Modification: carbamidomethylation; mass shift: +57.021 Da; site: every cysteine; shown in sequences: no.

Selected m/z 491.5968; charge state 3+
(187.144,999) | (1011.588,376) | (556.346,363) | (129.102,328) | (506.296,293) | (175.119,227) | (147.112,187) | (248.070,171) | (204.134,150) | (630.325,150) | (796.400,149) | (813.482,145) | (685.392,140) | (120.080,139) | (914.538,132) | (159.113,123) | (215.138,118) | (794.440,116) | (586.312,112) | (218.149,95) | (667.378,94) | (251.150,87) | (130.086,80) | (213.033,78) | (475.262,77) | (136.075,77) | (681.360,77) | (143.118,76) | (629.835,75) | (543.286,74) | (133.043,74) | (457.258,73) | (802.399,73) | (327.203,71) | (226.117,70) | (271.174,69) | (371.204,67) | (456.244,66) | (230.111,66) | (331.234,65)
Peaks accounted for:
147.11: y1
218.15: y2
331.23: y3
556.35: y5
685.39: y6
813.48: y7
914.54: y8
1011.59: y9
506.30: y9++
586.31: y10++
629.84: y11++
215.14: b2
129.10: y1-H2O
130.09: y1-NH3
667.38: y6-H2O
187.14: a2
226.12: int PQ
248.07: int SC
327.20: int PTK
456.24: int PTKE
681.36: int PTKEPQ
133.04: imm. C(cam)
Putative peptide: TLSCPTKEPQIAK 99%
Modifications: only the fixed ones
Elemental formula: C63H109N17O21S
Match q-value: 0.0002
Precursor neutral mass: 1471.769 Da
Order taken from the database: T1-L2, P9-Q10

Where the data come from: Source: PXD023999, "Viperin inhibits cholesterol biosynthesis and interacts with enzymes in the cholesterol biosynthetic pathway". Sampled organism(s): Homo sapiens. Sample conditions: strain: HEK293T; material: cells; genotype: 3x-FLAG-viperin overexpression; treatment: anti-FLAG pull-down; extract: anti-FLAG immunoprecipitation. The peptides result from digestion with trypsin. The mass spectrometer used was Orbitrap Fusion, with HCD as the fragmentation method.